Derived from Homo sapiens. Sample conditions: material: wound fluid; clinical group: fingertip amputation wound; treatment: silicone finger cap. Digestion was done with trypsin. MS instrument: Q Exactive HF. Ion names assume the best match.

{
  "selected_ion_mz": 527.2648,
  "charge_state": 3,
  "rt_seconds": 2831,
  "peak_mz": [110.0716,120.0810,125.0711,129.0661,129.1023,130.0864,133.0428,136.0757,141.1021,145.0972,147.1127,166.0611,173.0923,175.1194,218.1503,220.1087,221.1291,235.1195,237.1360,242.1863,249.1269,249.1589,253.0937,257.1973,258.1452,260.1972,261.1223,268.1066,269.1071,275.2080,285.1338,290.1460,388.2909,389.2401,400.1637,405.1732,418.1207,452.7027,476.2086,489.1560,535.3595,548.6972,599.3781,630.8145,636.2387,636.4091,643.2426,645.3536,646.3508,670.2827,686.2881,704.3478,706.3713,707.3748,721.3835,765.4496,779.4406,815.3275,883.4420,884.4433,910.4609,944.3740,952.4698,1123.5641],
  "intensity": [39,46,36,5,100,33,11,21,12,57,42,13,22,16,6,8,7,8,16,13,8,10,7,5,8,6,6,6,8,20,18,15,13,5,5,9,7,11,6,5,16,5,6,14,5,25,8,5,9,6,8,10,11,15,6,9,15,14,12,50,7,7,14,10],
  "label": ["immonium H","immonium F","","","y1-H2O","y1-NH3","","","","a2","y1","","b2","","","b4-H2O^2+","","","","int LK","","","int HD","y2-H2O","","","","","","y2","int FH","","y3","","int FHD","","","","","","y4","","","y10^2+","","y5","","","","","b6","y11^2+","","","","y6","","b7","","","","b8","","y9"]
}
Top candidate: TAFHDNEETFLKK
Conf.: 99%
Close rivals: nothing close
PTMs: none
Molecular formula: C71H106N18O23
Calculated monoisotopic mass: 1578.7678 Da
Error: +3.0 ppm
Backbone bonds with an ion: 10 of 12
From protein: Albumin (ALB, P02768)
Location: 149-161
Neutral mass: 1578.773 Da
Peptide ends: one end was not made by the enzyme